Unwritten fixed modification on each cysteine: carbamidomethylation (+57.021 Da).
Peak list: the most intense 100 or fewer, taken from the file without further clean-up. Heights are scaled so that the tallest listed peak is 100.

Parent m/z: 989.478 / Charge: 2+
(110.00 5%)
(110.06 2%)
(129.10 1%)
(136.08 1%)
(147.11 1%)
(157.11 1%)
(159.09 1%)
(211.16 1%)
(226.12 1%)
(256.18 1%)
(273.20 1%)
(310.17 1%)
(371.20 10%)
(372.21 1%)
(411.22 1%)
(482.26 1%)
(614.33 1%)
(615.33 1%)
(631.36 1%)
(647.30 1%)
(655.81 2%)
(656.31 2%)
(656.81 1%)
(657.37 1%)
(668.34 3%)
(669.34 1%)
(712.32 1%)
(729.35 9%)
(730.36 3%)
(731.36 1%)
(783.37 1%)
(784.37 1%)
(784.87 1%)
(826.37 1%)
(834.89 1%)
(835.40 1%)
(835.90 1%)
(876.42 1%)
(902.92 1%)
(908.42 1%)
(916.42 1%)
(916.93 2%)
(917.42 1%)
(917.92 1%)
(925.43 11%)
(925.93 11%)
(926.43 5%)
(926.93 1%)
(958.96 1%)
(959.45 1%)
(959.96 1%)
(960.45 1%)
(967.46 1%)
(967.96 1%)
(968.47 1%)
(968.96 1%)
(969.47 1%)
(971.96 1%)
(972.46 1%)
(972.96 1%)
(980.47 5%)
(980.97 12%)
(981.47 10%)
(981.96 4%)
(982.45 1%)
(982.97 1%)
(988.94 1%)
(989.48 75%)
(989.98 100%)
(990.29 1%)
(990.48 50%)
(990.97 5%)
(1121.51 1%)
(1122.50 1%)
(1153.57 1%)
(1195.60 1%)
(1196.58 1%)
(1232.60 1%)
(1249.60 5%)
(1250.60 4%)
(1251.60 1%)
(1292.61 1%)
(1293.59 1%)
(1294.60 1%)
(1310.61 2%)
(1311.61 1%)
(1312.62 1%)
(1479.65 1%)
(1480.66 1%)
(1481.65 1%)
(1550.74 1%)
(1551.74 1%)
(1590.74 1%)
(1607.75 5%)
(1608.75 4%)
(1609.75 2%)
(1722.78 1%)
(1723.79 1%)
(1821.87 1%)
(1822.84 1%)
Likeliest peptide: RVDGSVDFYRDWATYK (99%)
Modifications: none; Formula: C90H128N24O27; Share of listed intensity explained: 86%; Bonds covered: 13 of 15; Order taken from the database: S5-V6, Y9-R10
Fragment matches:
  989.98 precursor^2+i
  989.48 precursor^2
  990.48 precursor^2+2i
  980.97 precursor-NH3^2
  981.47 precursor-NH3^2+i
  371.20 b3
  729.35 b7
  980.47 precursor-H2O^2
  1607.75 y13
  1249.60 y9
  981.96 precursor-NH3^2+2i
  1608.75 y13+i
  1250.60 y9+i
  668.34 y5
  730.36 b7+i
  655.81 b11^2
  656.31 b11^2+i
  1609.75 y13+2i
  916.93 b15^2+i
  1310.61 b11
  372.21 b3+i
  1251.60 y9+2i
  669.34 y5+i
  1311.61 b11+i
  1293.59 b11-NH3
  916.42 b15^2
  917.42 b15^2+2i
  712.32 b7-NH3
  1480.66 b12-NH3+i
  1479.65 b12-NH3
  310.17 y2
  411.22 y3
  784.37 b13^2
  834.89 b14^2
  835.40 b14^2+i
  656.81 b11^2+2i
  783.37 y6
  917.92 b15^2+3i
  1294.60 b11-NH3+i
  784.87 b13^2+i
  1821.87 y15
  1590.74 y13-NH3
  1551.74 y12+i
  136.08 imm. Y
  614.33 b6
  902.92 y15-NH3^2
  256.18 b2
  1723.79 y14+i
  147.11 y1
  1312.62 b11+2i
  129.10 y1-H2O
  482.26 y4
  826.37 b14-NH3^2
  159.09 imm. W
  1722.78 y14
  615.33 b6+i
  731.36 b7+2i
  1195.60 b10
  1550.74 y12
  1292.61 b11-H2O
  647.30 b11-NH3^2
  835.90 b14^2+2i
  1481.65 b12-NH3+2i
  876.42 b8

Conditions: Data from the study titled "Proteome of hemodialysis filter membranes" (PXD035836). The sample was prepared from Homo sapiens. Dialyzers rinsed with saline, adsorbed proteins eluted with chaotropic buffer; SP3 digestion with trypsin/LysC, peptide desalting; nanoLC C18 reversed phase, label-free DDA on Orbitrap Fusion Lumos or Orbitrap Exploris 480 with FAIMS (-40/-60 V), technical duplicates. Cleavage enzyme: trypsin. These are HCD spectra.